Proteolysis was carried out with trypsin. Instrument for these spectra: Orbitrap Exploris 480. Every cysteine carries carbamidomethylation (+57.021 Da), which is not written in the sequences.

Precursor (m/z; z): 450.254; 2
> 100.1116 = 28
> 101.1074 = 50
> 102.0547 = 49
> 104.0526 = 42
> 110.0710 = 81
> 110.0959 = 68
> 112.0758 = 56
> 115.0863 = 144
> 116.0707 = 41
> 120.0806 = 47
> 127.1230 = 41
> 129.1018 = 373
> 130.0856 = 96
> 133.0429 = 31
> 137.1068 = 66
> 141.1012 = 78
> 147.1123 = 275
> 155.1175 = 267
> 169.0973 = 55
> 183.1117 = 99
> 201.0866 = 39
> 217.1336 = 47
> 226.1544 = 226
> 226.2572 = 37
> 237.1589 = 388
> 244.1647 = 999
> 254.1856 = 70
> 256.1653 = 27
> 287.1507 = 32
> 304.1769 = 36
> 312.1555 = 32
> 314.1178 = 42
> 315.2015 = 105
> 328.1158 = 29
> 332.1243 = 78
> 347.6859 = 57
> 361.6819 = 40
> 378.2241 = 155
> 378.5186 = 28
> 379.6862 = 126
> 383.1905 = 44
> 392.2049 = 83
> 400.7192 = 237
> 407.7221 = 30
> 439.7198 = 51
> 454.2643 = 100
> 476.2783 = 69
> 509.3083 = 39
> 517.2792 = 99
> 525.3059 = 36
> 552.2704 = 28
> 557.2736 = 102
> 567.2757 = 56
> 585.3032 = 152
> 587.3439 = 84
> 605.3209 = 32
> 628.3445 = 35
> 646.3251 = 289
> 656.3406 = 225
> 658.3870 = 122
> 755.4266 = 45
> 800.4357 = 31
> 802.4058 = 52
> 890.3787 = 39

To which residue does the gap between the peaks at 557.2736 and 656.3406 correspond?
Here the gap is 99.0670, a match for valine (V) with its residue mass of 99.0684.

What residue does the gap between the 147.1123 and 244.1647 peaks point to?
They sit 97.0524 apart, and that matches proline (P) (residue mass 97.0528).

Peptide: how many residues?
The peptide is 9 residues long.

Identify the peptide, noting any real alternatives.
VPM(ox)AAAVPK - 95%

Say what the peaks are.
{"101.1074": "immonium K", "104.0526": "immonium M", "129.1018": "y(1)-H2O", "130.0856": "y(1)-NH3", "147.1123": "y(1)", "226.1544": "y(2)-H2O", "244.1647": "y(2)", "392.2049": "y(8)-NH3++", "400.7192": "y(8)++", "557.2736": "b(6)", "628.3445": "a(7)", "656.3406": "b(7)", "800.4357": "y(8)"}

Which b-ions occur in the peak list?
b6 and b7.

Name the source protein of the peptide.
Protein NYNRIN (NYNRIN, Q9P2P1), residues 546 to 554.